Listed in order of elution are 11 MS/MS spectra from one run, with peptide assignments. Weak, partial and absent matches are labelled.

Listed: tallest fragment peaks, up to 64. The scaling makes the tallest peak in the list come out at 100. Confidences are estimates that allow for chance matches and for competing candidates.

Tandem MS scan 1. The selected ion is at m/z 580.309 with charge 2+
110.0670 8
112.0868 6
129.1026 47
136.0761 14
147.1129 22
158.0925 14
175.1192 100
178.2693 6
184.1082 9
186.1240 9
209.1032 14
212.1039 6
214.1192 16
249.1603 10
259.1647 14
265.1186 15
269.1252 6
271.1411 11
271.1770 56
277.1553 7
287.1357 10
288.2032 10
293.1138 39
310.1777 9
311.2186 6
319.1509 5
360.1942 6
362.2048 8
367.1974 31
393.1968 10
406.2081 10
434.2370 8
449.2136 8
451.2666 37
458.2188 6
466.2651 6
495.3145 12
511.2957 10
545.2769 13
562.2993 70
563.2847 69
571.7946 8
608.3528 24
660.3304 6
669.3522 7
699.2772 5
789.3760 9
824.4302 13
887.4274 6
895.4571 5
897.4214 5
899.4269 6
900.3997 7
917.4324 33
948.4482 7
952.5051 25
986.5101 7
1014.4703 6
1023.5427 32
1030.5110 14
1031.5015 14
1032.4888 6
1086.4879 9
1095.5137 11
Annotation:
m/z 175.1192: y1 +R
m/z 660.3304: y5
m/z 789.3760: y6 +E
m/z 917.4324: y7 +Q
m/z 1030.5110: y8 +L
m/z 158.0925: y1-NH3
m/z 287.1357: y2-NH3
m/z 265.1186: y4-H2O^2
m/z 899.4269: y7-H2O
m/z 900.3997: y7-NH3
m/z 362.2048: b6-H2O^2
m/z 112.0868: imm(R-NH3)
Sequences that fit:
- KLQEIENER as its M+1 isotope [0.99]
PTMs: none
Elemental formula: C48H83N15O18
Share of listed intensity explained: 22%

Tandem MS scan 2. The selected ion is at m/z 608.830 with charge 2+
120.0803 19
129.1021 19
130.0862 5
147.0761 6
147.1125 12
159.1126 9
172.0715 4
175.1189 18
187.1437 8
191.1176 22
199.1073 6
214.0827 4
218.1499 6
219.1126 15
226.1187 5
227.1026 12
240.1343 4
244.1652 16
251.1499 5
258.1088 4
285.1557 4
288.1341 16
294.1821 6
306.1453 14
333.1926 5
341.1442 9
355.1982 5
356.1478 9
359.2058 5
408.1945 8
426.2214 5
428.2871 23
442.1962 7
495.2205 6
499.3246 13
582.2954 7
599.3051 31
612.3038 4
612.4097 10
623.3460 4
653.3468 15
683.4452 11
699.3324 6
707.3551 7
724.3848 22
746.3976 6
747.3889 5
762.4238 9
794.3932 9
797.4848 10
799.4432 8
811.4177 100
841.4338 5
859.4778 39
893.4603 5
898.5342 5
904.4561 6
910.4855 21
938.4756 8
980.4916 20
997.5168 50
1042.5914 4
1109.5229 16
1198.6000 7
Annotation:
m/z 147.1125: y1 +K
m/z 218.1499: y2 +A
m/z 428.2871: y4 +PL
m/z 499.3246: y5 +A
m/z 612.4097: y6 +I
m/z 683.4452: y7 +A
m/z 797.4848: y8 +N
m/z 898.5342: y9 +T
m/z 1042.5914: y11 +GS
m/z 129.1021: y1-H2O
m/z 130.0862: y1-NH3
m/z 214.0827: b3-H2O
m/z 147.0761: a2
Sequences that fit:
- SSGSTNAIAPLAK [0.90]
PTMs: none
Elemental formula: C51H89N15O19
Share of listed intensity explained: 16%

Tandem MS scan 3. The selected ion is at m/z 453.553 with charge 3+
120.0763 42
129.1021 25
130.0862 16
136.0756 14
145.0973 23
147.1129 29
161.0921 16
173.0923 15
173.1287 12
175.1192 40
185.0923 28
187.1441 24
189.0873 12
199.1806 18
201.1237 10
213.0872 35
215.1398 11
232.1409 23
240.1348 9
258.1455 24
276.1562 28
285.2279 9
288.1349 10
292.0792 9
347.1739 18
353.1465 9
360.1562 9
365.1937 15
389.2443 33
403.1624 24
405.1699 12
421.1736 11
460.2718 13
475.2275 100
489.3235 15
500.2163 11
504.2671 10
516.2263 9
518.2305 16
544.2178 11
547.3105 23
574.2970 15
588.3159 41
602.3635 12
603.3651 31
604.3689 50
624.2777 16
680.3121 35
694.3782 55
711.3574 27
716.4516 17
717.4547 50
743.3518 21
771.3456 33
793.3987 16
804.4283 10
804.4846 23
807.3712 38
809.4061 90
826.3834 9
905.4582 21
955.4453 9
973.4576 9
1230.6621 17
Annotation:
m/z 175.1192: y1 +R
m/z 475.2275: y4 +AND
m/z 588.3159: y5 +L
m/z 365.1937: b3 +NLH
m/z 624.2777: b6 +N[Deamidated]SG
m/z 771.3456: b7 +F
m/z 743.3518: a7
Sequences that fit:
- NLHN[Deamidated]SGFLANDR [0.75]
- N[Deamidated]LHNSGFLANDR [0.15]
Too few site-determining ions to place the modification firmly.

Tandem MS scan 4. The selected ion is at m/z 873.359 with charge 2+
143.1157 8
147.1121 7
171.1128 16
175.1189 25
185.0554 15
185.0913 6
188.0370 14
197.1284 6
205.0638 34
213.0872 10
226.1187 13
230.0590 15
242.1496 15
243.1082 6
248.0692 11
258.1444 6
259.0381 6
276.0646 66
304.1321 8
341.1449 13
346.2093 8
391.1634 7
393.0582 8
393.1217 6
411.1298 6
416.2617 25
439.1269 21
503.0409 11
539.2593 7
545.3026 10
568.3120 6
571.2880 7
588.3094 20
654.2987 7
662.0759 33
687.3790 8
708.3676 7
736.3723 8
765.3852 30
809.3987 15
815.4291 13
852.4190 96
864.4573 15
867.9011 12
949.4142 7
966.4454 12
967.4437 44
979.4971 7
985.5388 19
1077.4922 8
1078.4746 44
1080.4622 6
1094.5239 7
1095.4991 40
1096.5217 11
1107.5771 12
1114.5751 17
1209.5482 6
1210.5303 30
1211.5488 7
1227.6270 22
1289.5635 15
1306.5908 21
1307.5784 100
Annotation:
m/z 175.1189: y1 +R
m/z 416.2617: y4 +GAL
m/z 545.3026: y5 +E
m/z 708.3676: y6 +Y
m/z 765.3852: y7 +G
m/z 852.4190: y8 +S
m/z 967.4437: y9 +N[Deamidated]
m/z 1095.4991: y10 +Q
m/z 1210.5303: y11 +D
m/z 1307.5784: y12 +P
m/z 654.2987: y12^2
m/z 276.0646: b2 +C[Carbamidomethyl]D
m/z 439.1269: b3 +Y
m/z 1077.4922: y10-H2O
m/z 1078.4746: y10-NH3
m/z 1289.5635: y12-H2O
m/z 248.0692: a2
m/z 411.1298: a3
m/z 185.0913: PD-CO internal
m/z 213.0872: PD internal
m/z 242.1496: GAL internal
m/z 341.1449: PDQ internal
Sequences that fit:
- C[Carbamidomethyl]DYPDQN[Deamidated]SGYEGALR [0.98]
PTMs: carbamidomethylation on C1 and deamidation on N7
Elemental formula: C72H104N20O29S
Share of listed intensity explained: 56%

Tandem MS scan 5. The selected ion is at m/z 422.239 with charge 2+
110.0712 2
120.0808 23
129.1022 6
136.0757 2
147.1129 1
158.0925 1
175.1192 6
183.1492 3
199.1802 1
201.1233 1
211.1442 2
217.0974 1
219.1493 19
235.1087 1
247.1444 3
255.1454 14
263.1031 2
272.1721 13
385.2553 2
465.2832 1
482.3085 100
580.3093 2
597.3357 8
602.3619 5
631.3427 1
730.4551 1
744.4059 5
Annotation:
m/z 175.1192: y1 +R
m/z 272.1721: y2 +P
m/z 385.2553: y3 +I
m/z 482.3085: y4 +P
m/z 597.3357: y5 +D
m/z 744.4059: y6 +F
m/z 247.1444: b2 +VF
m/z 158.0925: y1-NH3
m/z 255.1454: y2-NH3
m/z 465.2832: y4-NH3
m/z 580.3093: y5-NH3
m/z 219.1493: a2
m/z 183.1492: PI-CO internal
m/z 211.1442: PI internal
m/z 235.1087: FD-CO internal
m/z 263.1031: FD internal
m/z 120.0808: imm(F)
Sequences that fit:
- VFDPIPR [0.99]
PTMs: none
Elemental formula: C40H62N10O10
Share of listed intensity explained: 91%

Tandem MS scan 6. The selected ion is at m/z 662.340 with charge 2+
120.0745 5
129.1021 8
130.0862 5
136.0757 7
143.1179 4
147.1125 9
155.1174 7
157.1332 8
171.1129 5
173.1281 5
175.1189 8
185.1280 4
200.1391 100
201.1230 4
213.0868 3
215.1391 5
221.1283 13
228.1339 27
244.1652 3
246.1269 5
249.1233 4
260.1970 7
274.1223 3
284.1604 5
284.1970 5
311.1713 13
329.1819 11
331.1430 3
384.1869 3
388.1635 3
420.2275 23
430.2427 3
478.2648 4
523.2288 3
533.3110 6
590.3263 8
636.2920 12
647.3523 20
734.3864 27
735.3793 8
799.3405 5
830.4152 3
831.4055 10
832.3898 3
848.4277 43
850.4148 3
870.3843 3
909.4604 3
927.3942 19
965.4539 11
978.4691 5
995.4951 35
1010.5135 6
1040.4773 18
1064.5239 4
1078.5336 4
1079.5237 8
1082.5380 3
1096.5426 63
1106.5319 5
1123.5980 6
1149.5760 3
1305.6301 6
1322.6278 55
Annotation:
m/z 147.1125: y1 +K
m/z 260.1970: y2 +L
m/z 420.2275: y3 +C[Carbamidomethyl]
m/z 533.3110: y4 +L
m/z 590.3263: y5 +G
m/z 647.3523: y6 +G
m/z 734.3864: y7 +S
m/z 848.4277: y8 +N
m/z 995.4951: y9 +F
m/z 1096.5426: y10 +T
m/z 228.1339: b2 +[Carbamidomethyl]-GL
m/z 329.1819: b3 +T
m/z 129.1021: y1-H2O
m/z 130.0862: y1-NH3
m/z 830.4152: y8-H2O
m/z 831.4055: y8-NH3
m/z 978.4691: y9-NH3
m/z 1078.5336: y10-H2O
m/z 1079.5237: y10-NH3
m/z 311.1713: b3-H2O
m/z 200.1391: a2
m/z 143.1179: GL-CO internal
m/z 171.1129: GL internal
m/z 215.1391: LT internal
m/z 221.1283: TF-CO internal
m/z 246.1269: LC[Carbamidomethyl]-CO internal
m/z 249.1233: TF internal
m/z 274.1223: LC[Carbamidomethyl] internal
m/z 331.1430: GLC[Carbamidomethyl] internal
m/z 388.1635: GGLC[Carbamidomethyl] internal
Sequences that fit:
- [Carbamidomethyl]-GLTFNSGGLC[Carbamidomethyl]LK [0.25]
- [Carbamidomethyl]-GLTFNSGGLC[Carbamidomethyl]IK [0.25]
- [Carbamidomethyl]-GITFNSGGLC[Carbamidomethyl]LK [0.25]
I/L variants: identical fragment masses.

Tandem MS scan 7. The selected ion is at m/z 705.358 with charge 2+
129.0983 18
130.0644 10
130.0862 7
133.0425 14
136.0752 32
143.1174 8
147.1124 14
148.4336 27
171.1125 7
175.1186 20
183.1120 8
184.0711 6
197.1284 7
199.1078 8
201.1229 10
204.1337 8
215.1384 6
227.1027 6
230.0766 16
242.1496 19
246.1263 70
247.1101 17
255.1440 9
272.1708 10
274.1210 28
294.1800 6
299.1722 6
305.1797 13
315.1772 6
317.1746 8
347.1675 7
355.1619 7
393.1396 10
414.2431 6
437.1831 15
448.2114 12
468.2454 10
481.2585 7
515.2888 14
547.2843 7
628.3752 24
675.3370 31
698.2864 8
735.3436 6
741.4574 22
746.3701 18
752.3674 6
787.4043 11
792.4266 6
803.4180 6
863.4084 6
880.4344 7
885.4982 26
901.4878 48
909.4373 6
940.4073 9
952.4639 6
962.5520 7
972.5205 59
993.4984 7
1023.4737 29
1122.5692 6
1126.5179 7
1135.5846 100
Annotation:
m/z 175.1186: y1 +R
m/z 272.1708: y2 +P
m/z 414.2431: y4 +AA
m/z 515.2888: y5 +T
m/z 628.3752: y6 +L
m/z 741.4574: y7 +I
m/z 901.4878: y8 +C[Carbamidomethyl]
m/z 972.5205: y9 +A
m/z 1135.5846: y10 +Y
m/z 274.1210: b2 +C[Carbamidomethyl]L
m/z 437.1831: b3 +Y
m/z 255.1440: y2-NH3
m/z 133.0425: a1
m/z 246.1263: a2
m/z 197.1284: LT-H2O internal
m/z 215.1384: LT internal
m/z 136.0752: imm(Y)
Sequences that fit:
- C[Carbamidomethyl]LYAC[Carbamidomethyl]ILTAAPR as its M+1 isotope [0.99]
PTMs: carbamidomethylation on C1 and carbamidomethylation on C5
Elemental formula: C61H101N17O17S2
Share of listed intensity explained: 49%

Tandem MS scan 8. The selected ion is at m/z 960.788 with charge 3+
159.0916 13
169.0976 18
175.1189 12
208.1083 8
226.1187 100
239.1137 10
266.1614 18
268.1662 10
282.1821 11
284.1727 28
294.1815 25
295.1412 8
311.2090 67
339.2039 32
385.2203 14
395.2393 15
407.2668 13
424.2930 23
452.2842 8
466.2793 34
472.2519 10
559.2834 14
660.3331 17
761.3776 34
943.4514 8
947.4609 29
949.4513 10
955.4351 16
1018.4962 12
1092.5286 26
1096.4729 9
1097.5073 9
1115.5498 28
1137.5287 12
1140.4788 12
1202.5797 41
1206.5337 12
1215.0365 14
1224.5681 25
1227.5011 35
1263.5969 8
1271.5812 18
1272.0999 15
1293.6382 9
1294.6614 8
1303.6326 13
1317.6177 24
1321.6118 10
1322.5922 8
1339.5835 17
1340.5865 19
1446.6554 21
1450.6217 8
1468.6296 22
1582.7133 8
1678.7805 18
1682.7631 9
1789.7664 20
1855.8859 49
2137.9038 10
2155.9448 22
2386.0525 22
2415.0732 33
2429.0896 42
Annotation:
m/z 284.1727: y2 +HK
m/z 385.2203: y3 +T
m/z 472.2519: y4 +S
m/z 559.2834: y5 +S
m/z 660.3331: y6 +T
m/z 761.3776: y7 +T
m/z 947.4609: y8 +W
m/z 1018.4962: y9 +A
m/z 1115.5498: y10 +P
m/z 1202.5797: y11 +S
m/z 1317.6177: y12 +D
m/z 1446.6554: y13 +E
m/z 2155.9448: y19
m/z 2429.0896: y22 +SSV
m/z 1215.0365: y22^2
m/z 1271.5812: y23^2 +L
m/z 226.1187: b3 +GPA
m/z 339.2039: b4 +L
m/z 452.2842: b5 +L
m/z 1092.5286: b11
m/z 1321.6118: b13 +QT
m/z 1678.7805: b16 +IED
m/z 266.1614: y2-H2O
m/z 1206.5337: y22-NH3^2
m/z 208.1083: b3-H2O
m/z 311.2090: a4
m/z 424.2930: a5
m/z 1293.6382: a13
m/z 169.0976: PA internal
m/z 239.1137: TH internal
m/z 282.1821: PAL internal
m/z 159.0916: imm(W)
Sequences that fit:
- GPALLSSVTEDQTIEDSPAWTTSSTHK plus a sodium ion in place of a proton (+21.982 Da), site not determined [0.90]

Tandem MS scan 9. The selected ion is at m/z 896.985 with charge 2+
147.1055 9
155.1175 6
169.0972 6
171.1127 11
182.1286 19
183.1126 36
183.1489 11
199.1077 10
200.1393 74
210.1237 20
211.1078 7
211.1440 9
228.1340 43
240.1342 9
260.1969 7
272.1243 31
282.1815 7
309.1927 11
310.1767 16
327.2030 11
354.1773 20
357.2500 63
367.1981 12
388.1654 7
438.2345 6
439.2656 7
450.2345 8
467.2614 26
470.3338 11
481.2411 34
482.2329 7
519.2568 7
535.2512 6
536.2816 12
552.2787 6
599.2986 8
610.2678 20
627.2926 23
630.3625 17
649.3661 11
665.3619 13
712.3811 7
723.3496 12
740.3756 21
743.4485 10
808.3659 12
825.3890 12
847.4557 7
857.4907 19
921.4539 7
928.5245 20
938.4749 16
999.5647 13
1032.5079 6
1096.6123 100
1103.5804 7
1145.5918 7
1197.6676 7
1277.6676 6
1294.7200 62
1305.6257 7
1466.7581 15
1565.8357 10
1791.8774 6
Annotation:
m/z 260.1969: y2 +LK
m/z 357.2500: y3 +P
m/z 470.3338: y4 +I
m/z 630.3625: y5 +C[Carbamidomethyl]
m/z 743.4485: y6 +L
m/z 857.4907: y7 +N
m/z 928.5245: y8 +A
m/z 999.5647: y9 +A
m/z 1096.6123: y10 +P
m/z 1197.6676: y11 +T
m/z 1294.7200: y12 +P
m/z 1466.7581: y14 +GD
m/z 1565.8357: y15 +V
m/z 228.1340: b2 +QV
m/z 327.2030: b3 +V
m/z 210.1237: b2-H2O
m/z 211.1078: b2-NH3
m/z 309.1927: b3-H2O
m/z 310.1767: b3-NH3
m/z 367.1981: b4-NH3
m/z 481.2411: b5-H2O
m/z 1032.5079: b11-H2O
m/z 1145.5918: b12-H2O
m/z 1305.6257: b13-H2O
m/z 200.1393: a2
m/z 169.0972: PA internal
m/z 171.1127: PT-CO internal
m/z 183.1489: IP-CO internal
m/z 199.1077: PT internal
m/z 211.1440: IP internal
m/z 240.1342: PAA internal
m/z 272.1243: VGD internal
m/z 354.1773: PAAN internal
m/z 388.1654: NLC[Carbamidomethyl] internal
m/z 438.2345: PTPAA internal
m/z 467.2614: PAANL internal
m/z 552.2787: PTPAAN internal
m/z 627.2926: PAANLC[Carbamidomethyl] internal
Sequences that fit:
- QVVGDPTPAANLC[Carbamidomethyl]IPLK [0.99]
PTMs: carbamidomethylation on C13
Elemental formula: C79H133N21O24S
Share of listed intensity explained: 73%

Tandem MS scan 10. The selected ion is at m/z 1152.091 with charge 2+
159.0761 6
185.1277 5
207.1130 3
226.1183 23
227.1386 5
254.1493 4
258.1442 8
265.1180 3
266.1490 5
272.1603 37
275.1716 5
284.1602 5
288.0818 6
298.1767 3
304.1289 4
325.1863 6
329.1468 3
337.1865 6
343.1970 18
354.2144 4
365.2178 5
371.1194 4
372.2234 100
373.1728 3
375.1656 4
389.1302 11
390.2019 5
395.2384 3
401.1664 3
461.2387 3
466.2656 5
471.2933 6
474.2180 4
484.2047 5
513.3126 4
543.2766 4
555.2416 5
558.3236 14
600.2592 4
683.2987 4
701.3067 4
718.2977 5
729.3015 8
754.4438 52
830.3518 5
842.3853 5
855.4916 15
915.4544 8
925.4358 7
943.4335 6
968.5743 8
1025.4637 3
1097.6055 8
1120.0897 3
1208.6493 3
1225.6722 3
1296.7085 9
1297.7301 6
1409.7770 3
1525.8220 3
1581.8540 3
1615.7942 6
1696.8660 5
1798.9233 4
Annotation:
m/z 275.1716: y2 +QK
m/z 372.2234: y3 +P
m/z 471.2933: y4 +V
m/z 558.3236: y5 +S
m/z 754.4438: y7 +PV
m/z 855.4916: y8 +T
m/z 968.5743: y9 +L
m/z 1097.6055: y10 +E
m/z 1225.6722: y11 +Q
m/z 1296.7085: y12 +A
m/z 1581.8540: y15 +GDI
m/z 1696.8660: y16 +N[Deamidated]
m/z 159.0761: b2 +SA
m/z 272.1603: b3 +L
m/z 343.1970: b4 +A
m/z 258.1442: y2-NH3
m/z 354.2144: y3-H2O
m/z 1208.6493: y11-NH3
m/z 254.1493: b3-H2O
m/z 325.1863: b4-H2O
m/z 185.1277: AL internal
m/z 226.1183: PQ internal
m/z 265.1180: YT internal
m/z 266.1490: PVS-H2O internal
m/z 284.1602: PVS internal
m/z 288.0818: N[Deamidated]GD internal
m/z 298.1767: TPV internal
m/z 329.1468: AQE internal
m/z 389.1302: TN[Deamidated]GD internal
m/z 401.1664: N[Deamidated]GDI internal
Sequences that fit:
- SALAYTN[Deamidated]GDIAQELTPVSVPQK [0.90]
PTMs: deamidation on N7
Elemental formula: C101H163N25O36
Share of listed intensity explained: 71%

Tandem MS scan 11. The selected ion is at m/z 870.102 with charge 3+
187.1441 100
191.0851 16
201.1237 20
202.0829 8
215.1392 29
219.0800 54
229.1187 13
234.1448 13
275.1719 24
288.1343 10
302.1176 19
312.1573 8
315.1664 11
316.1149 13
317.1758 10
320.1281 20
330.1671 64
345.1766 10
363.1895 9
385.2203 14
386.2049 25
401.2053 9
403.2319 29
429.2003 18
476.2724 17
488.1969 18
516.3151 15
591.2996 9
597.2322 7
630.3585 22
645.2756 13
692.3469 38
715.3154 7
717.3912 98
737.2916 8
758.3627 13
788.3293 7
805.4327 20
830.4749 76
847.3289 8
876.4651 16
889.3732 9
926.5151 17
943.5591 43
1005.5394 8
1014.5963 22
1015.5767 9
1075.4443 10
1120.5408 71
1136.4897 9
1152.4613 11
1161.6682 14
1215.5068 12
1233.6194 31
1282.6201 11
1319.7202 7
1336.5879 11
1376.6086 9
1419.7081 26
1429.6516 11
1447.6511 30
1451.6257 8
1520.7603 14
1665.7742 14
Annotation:
m/z 275.1719: y3 +GAK
m/z 403.2319: y4 +Q
m/z 516.3151: y5 +I
m/z 630.3585: y6 +N
m/z 717.3912: y7 +S
m/z 830.4749: y8 +L
m/z 943.5591: y9 +L
m/z 1014.5963: y10 +A
m/z 1161.6682: y11 +F
m/z 215.1392: b2 +TL
m/z 330.1671: b3 +D
m/z 1376.6086: b13
m/z 201.1237: y2-NH3
m/z 385.2203: y4-H2O
m/z 386.2049: y4-NH3
m/z 312.1573: b3-H2O
m/z 715.3154: b14-H2O^2
m/z 187.1441: a2
m/z 202.0829: SN internal
m/z 229.1187: LD internal
m/z 315.1664: LSN internal
Sequences that fit:
- TLDLSYN[Deamidated]GHTADSAFALLSNIQGAK [0.85]
PTMs: deamidation on N7
Elemental formula: C114H178N30O40
Share of listed intensity explained: 48%

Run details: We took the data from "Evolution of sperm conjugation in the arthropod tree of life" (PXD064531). The study traces how sperm conjugation evolved across arthropods and uses comparative proteomics of spermatostyles (sperm conjugate structures) from true bugs to test for molecular convergence with beetles. Spermatostyles pooled from several males were prepared in two replicate samples per species, each split into four gel slices. Experimental condition: organism: Cuerna striata; material: spermatostyles (pooled from several males); extract: SDS-PAGE gel slice, in-gel tryptic digest; fraction: gel slice 2. Cleavage enzyme: trypsin. Measurements were performed with Orbitrap Fusion Lumos as the instrument.